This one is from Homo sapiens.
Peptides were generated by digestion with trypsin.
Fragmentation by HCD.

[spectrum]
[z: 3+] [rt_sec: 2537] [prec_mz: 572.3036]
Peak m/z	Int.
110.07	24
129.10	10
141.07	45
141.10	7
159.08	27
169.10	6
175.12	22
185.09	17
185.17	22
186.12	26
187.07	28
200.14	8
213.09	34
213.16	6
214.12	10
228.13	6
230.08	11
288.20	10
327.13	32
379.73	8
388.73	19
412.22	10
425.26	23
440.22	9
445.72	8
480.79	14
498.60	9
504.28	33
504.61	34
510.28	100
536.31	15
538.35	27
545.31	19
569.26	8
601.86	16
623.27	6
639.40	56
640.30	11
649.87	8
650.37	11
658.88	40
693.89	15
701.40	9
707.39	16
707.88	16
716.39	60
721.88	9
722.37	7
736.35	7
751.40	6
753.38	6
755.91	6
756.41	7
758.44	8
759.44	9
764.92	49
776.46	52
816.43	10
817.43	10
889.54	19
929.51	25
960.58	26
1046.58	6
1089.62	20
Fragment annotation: 175.12 (y1) | 288.20 (y2) | 425.26 (y3) | 538.35 (y4) | 639.40 (y5) | 776.46 (y6) | 388.73 (y6^2+) | 889.54 (y7) | 960.58 (y8) | 480.79 (y8^2+) | 1089.62 (y9) | 545.31 (y9^2+) | 601.86 (y10^2+) | 658.88 (y11^2+) | 716.39 (y12^2+) | 764.92 (y13^2+) | 510.28 (y13^3+) | 187.07 (b2) | 758.44 (y6-H2O) | 379.73 (y6-H2O^2+) | 536.31 (y9-H2O^2+) | 649.87 (y11-H2O^2+) | 650.37 (y11-NH3^2+) | 707.39 (y12-H2O^2+) | 707.88 (y12-NH3^2+) | 755.91 (y13-H2O^2+) | 756.41 (y13-NH3^2+) | 159.08 (a2) | 185.09 (internal-DP-CO) | 200.14 (internal-NL-CO) | 213.09 (internal-DP) | 228.13 (internal-NL) | 230.08 (internal-DN) | 327.13 (internal-PDN) | 440.22 (internal-PDNL) | 569.26 (internal-PDNLQ[+0.9840]) | 640.30 (internal-PDNLQ[+0.9840]A) | 110.07 (imm. H)
Candidate: ADPDNLQ[+0.9840]ALHTLHLR (0.99)
Modified residues: deamidation on Q7
Elemental formula: C74H119N23O24
Calculated monoisotopic mass: 1713.8798 Da
Precursor mass error: +5.3 ppm
Explained intensity: 71%
Cleavages seen: 13 of 14
Source protein: Calpain-5 (CAPN5, O15484)
Position in protein: 599-613
Organism: Homo sapiens
Order not fixed by the main ion series: A1-D2